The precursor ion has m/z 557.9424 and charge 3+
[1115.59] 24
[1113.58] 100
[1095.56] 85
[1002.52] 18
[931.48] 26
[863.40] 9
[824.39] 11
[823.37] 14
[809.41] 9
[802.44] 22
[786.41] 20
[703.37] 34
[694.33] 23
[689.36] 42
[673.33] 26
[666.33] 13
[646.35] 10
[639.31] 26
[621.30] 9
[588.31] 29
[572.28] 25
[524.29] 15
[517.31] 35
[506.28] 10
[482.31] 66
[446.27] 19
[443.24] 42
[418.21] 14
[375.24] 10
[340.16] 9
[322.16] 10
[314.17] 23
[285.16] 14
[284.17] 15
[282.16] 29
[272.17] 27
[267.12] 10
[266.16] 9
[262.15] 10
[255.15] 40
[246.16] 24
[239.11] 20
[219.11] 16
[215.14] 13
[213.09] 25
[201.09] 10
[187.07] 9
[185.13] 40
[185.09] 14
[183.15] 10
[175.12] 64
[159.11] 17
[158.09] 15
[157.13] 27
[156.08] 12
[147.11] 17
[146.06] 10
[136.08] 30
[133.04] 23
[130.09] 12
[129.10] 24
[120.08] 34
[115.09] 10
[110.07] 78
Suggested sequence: THTIADLGC(+57.02)GEAALSR, 0.99
Theoretical neutral mass: 1670.8046 Da | Error: +0.4 ppm | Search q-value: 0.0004 | Neutral mass: 1670.805 Da
Matched peaks:
110.07	imm(H)
133.04	imm(C(cam))
158.09	y1-NH3
175.12	y1
239.11	b2
262.15	y2
340.16	b3
375.24	y3
446.27	y4
506.28	b5-H2O
517.31	y5
524.29	b5
621.30	b6-H2O
639.31	b6
646.35	y6
703.37	y7
809.41	b8
863.40	y8

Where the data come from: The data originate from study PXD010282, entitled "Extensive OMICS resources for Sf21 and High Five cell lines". The study's record names Spodoptera frugiperda and Trichoplusia ni. Sample conditions: strain: Sf21; material: cells; extract: tryptic peptides, high pH reversed-phase prefractionated; method: MaxQuant Andromeda peak list, HCD FTMS. Enzyme used for proteolysis: trypsin. Charge deconvolution was applied to those fragments whose charge was readable.